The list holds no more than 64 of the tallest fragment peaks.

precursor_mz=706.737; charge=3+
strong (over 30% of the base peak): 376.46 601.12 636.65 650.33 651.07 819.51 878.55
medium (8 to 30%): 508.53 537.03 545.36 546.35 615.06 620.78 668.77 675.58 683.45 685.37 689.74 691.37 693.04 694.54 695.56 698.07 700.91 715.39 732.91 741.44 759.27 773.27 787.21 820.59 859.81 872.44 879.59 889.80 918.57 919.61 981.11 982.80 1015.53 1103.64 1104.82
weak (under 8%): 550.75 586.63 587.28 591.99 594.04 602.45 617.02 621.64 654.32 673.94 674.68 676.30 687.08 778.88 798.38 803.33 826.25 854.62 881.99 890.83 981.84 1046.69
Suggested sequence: [+229.1629]-ALMGLYHGQVLC[+57.0215]K[+42.0106]K[+229.1629]
Match probability: 99%
Also possible: none in contention
PTMs: a TMT 6/10/11-plex tag on the N-terminus, carbamidomethylation on C12, acetylation on K13 and a TMT 6/10/11-plex tag on K14; Elemental formula: C90[13C]8H162N22[15N]2O23S2; Calculated mass: 2117.1895 Da; Bond coverage: 10 of 13; Source protein: Trifunctional enzyme subunit alpha, mitochondrial (HADHA, P40939); Location: 338-351; Taxon: Homo sapiens; Neutral mass: 2117.189 Da; Residues whose order the peaks leave open: A1-M3, L11-C12
Assignments:
y1: 376.46
y2: 546.35
y4: 819.51
y5: 918.57
y6: 1046.69
y7: 1103.64
y8^2+: 620.78
y10^2+: 759.27
b3: 545.36
b4: 602.45
b5: 715.39
b6: 878.55
b7: 1015.53
b7^2+: 508.53
b8^2+: 537.03
b9^2+: 601.12
b10^2+: 650.33
b13^2+: 872.44
b9-H2O^2+: 591.99
b11-H2O^2+: 698.07
b12^2+ or y11^2+: 787.21
precursor-H2O^3+: 700.91
y4 isotope: 820.59
b6 isotope: 879.59
y5 isotope: 919.61
y7 isotope: 1104.82

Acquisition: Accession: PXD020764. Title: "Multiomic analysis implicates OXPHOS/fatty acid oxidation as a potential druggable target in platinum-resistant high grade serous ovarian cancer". This sample is of Homo sapiens origin. Paired high grade serous ovarian cancer cell lines taken from three patients before and after acquiring platinum resistance were treated with carboplatin (8 and 24 hours) or vehicle, in biological triplicate, and profiled by multiomics to find pathways linked to resistance. These runs are the acetylome of the cell lines, multiplexed as six TMT-10plex groups, each with a pooled bridge channel. The sample: material: cells; health: high grade serous ovarian cancer; extract: acetyl-lysine peptide enrichment (acetylome); multiplexed conditions: cell line pairs (platinum-sensitive and resistant), carboplatin 8 h, 24 h or vehicle, plus bridge channel. Digestion protease: trypsin. The spectra come from Orbitrap Fusion, and fragmentation was by CID. Fragment masses are of low resolution, good to about 0.5 m/z.